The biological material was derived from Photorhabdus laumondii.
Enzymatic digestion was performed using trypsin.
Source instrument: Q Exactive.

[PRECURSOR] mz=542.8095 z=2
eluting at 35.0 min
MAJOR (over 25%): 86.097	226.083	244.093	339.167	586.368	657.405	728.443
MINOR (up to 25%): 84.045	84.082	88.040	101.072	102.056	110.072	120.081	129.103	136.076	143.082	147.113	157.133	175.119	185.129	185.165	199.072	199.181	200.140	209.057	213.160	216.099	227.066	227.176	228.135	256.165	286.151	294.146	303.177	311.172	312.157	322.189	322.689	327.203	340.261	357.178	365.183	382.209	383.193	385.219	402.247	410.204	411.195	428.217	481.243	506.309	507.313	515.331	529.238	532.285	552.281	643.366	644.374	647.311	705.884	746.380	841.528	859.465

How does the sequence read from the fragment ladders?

The precursor ion at m/z 542.8095 carries charge 2+, so its neutral mass is 1083.604 Da.

For the y series, read from the C-terminus and start from water plus a proton (19.018):
y1 175.119: +156.101 = R
y2 303.177: +128.058 = Q
y3 402.247: +99.070 = V
y4 515.331: +113.084 = L/I
y5 586.368: +71.037 = A
y6 657.405: +71.037 = A
y7 728.443: +71.038 = A
y8 841.528: +113.085 = L/I
How far from the last y ion to MH+? 243.08 = possibly D + Q, or E + N, or G + W (order not shown)

For the b series, read from the N-terminus and start from a proton (1.007):
b2 244.093: +243.086 = possibly D + Q, or E + N, or G + W (order not shown)
b3 357.178: +113.085 = L/I
b4 428.217: +71.039 = A

Putting the steps together: <243.086>LAAALVQR. This is not a full sequence. Leu and Ile weigh the same, so both are written L.

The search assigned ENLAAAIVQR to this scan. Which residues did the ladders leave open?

243.086 Da is EN, whose residues add up to 243.086.
The peptide's calculated mass is 1083.604 Da.

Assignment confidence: 99%
Matched peaks: 84.045 -> imm(E-18); 86.097 -> imm(L/I); 101.072 -> imm(Q); 102.056 -> a1; 143.082 -> internal-AA; 157.133 -> internal-LA-28; 175.119 -> y1; 185.129 -> internal-LA; 185.165 -> internal-IV-28; 200.140 -> internal-NL-28; 213.160 -> internal-IV; 216.099 -> a2; 226.083 -> b2-18; 227.066 -> b2-17; 228.135 -> internal-NL; 244.093 -> b2; 256.165 -> internal-LAA; 286.151 -> y2-17; 303.177 -> y2; 327.203 -> internal-LAAA; 339.167 -> b3-18; 357.178 -> b3; 385.219 -> y3-17; 402.247 -> y3; 410.204 -> b4-18; 428.217 -> b4; 481.243 -> b5-18; 515.331 -> y4; 552.281 -> b6-18; 586.368 -> y5; 657.405 -> y6; 728.443 -> y7; 841.528 -> y8
Probable second peptide in the scan: ILLVDGGGSVR, 2+, precursor 543.32. Ions: 227.176 -> b2; 340.261 -> b3; 532.285 -> y6; 647.311 -> y7; 746.380 -> y8; 859.465 -> y9